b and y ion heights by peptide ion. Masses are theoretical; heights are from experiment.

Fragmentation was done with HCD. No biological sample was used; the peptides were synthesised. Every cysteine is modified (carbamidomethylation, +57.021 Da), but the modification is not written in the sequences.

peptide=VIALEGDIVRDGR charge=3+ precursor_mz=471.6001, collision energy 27
175.119 : 3 = y1
213.160 : 83 = b2
232.140 : 79 = y2
284.197 : 27 = b3
347.167 : 4 = y3
358.214 : 35 = y6 2+
397.281 : 2 = b4
415.728 : 3 = y7 2+
444.238 : 52 = y8 2+
503.268 : 1 = y4
508.760 : 81 = y9 2+
565.302 : 138 = y10 2+
600.820 : 999 = y11 2+
657.362 : 81 = y12 2+
698.372 : 2 = b7
715.421 : 2 = y6
887.469 : 2 = y8
1016.512 : 1 = y9

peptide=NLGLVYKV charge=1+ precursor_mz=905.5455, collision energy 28
228.134 : 603 = b2
285.156 : 753 = b3
398.240 : 954 = b4
409.245 : 391 = y3
497.308 : 999 = b5
508.313 : 456 = y4
660.372 : 409 = b6

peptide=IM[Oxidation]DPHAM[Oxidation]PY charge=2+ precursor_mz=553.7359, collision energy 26
182.081 : 36 = y1
261.127 : 185 = b2
279.134 : 999 = y2
305.636 : 5 = b5 2+
341.155 : 25 = b6 2+
376.154 : 230 = b3
414.673 : 182 = b7 2+
426.169 : 60 = y3
463.199 : 33 = b8 2+
497.194 : 105 = y8 2+
610.265 : 57 = b5
634.265 : 67 = y5
681.302 : 99 = b6
731.318 : 438 = y6
828.338 : 656 = b7
846.345 : 339 = y7
993.380 : 249 = y8

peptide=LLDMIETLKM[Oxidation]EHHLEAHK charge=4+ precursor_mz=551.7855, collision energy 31
147.113 : 455 = y1
227.175 : 456 = b2
284.172 : 118 = y2
342.202 : 125 = b3
355.209 : 156 = y3
367.701 : 127 = y6 2+
436.230 : 115 = y7 2+
473.243 : 89 = b4
484.251 : 836 = y4
497.258 : 50 = y12 3+
540.272 : 169 = y13 3+
574.269 : 122 = y9 2+
577.966 : 231 = y14 3+
597.336 : 233 = y5
621.647 : 161 = y15 3+
638.317 : 183 = y10 2+
659.989 : 999 = y16 3+
694.859 : 164 = y11 2+
697.684 : 299 = y17 3+
715.370 : 150 = b6
734.394 : 215 = y6
745.383 : 447 = y12 2+
809.904 : 648 = y13 2+
866.446 : 354 = y14 2+
871.453 : 48 = y7
925.463 : 99 = b15 2+
931.966 : 62 = y15 2+
989.480 : 111 = y16 2+

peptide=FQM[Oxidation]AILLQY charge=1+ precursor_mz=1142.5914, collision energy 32
276.134 : 493 = b2
310.140 : 72 = y2
423.170 : 554 = b3
494.207 : 999 = b4
607.291 : 618 = b5
720.375 : 340 = b6
833.459 : 84 = b7

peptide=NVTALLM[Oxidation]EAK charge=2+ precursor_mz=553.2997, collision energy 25
147.113 : 19 = y1
214.119 : 379 = b2
218.150 : 17 = y2
315.166 : 66 = b3
347.193 : 16 = y3
360.702 : 8 = y6 2+
386.203 : 31 = b4
446.744 : 52 = y8 2+
494.228 : 54 = y4
496.278 : 16 = y9 2+
499.287 : 21 = b5
607.312 : 116 = y5
612.372 : 12 = b6
720.396 : 148 = y6
759.407 : 6 = b7
791.433 : 221 = y7
892.481 : 999 = y8
959.487 : 7 = b9
991.549 : 6 = y9